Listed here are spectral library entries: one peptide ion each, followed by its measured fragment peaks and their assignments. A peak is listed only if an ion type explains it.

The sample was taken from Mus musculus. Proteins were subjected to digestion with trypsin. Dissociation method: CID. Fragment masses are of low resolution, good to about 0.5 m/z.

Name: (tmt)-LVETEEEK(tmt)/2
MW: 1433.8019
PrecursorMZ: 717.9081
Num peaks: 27
315.3 32 a1
343.4 62 b1
376.4 48 y1
414.4 14 a2
442.4 52 b2
443.3 6 b2 13C
505.5 69 y2
543.3 9 a3
571.3 91 b3
572.3 7 b3 13C
634.3 53 y3
654.2 10 b4-18
672.5 23 b4
673.3 6 b4 13C
708.9 100 p-18(2+)
763.3 22 y4
764.3 9 y4 13C
801.3 48 b5
864.3 84 y5
902.4 7 a6
930.3 68 b6
975.4 22 y6-18
993.3 61 y6
994.3 18 y6 13C
1059.4 72 b7
1092.5 92 y7
1093.4 15 y7 13C
Match confidence: confident

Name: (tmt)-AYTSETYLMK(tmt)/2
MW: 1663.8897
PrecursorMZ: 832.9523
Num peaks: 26
376.3 38 y1
436.2 8 a2
464.2 20 b2
507.3 40 y2
565.3 17 b3
620.3 36 y3
621.2 8 y3 13C
652.2 13 b4
753.4 8 a5
781.3 57 b5
782.2 12 b5 13C
783.3 33 y4
784.4 8 y4 13C
824.0 100 p-18(2+)
866.5 7 y5-18
882.3 26 b6
884.5 65 y5
1013.5 16 y6
1045.4 31 b7
1046.4 7 b7 13C
1100.6 35 y7
1101.7 13 y7 13C
1158.5 63 b8
1289.5 36 b9
1364.6 41 y9
1365.7 11 y9 13C
Match confidence: confident

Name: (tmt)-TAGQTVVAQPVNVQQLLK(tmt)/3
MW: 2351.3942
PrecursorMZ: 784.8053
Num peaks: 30
376.2 40 y1
377.2 4 y1 13C
394.3 12 b6(2+)
443.8 41 b7(2+)
479.3 33 y6(2+) or b8(2+)
489.2 34 y2
490.3 6 y2 13C
602.3 13 y3
634.4 53 y9(2+)
688.2 13 b5
698.3 16 y10(2+) or b12(2+)
730.2 10 y4
734.0 6 y11(2+)
747.9 64 b13(2+)
769.3 10 b6-18
787.2 13 b6
788.1 5 b6 13C
858.3 21 y5
876.4 11 b15(2+)
886.3 14 b7
932.5 100 b16(2+)
957.3 14 b8 or y6
989.2 56 b17(2+)
1071.5 15 y7
1072.7 5 y7 13C
1085.6 60 b9
1267.6 31 y9
1268.6 16 y9 13C
1281.5 7 b11
1282.6 5 b11 13C
Match confidence: confident

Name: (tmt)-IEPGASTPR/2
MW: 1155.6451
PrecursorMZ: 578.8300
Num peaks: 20
255.1 14 y2-17
272.1 5 y2
315.2 12 a1
343.2 22 b1
355.0 4 y3-18
444.2 9 a2
472.2 94 b2
473.1 10 b2 13C
531.2 5 y5
569.7 70 p-18(2+)
626.5 12 b4
667.3 5 y7-18
685.1 100 y7
686.1 17 y7 13C
697.2 10 b5
784.1 8 b6
814.3 41 y8
867.2 11 b7-18
868.2 2 b7-18 13C
885.4 31 b7
Match confidence: confident

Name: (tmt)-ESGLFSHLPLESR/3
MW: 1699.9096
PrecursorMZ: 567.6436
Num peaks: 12
262.1 17 y2
485.2 25 b3-18 or b7-18(2+)
494.3 74 b7(2+)
550.8 100 b8(2+)
601.3 92 y5
602.3 14 y5 13C
616.2 5 b4
714.3 20 y6
715.4 3 y6 13C
720.3 42 b11(2+)
763.4 12 b5
850.3 13 b6
Match confidence: confident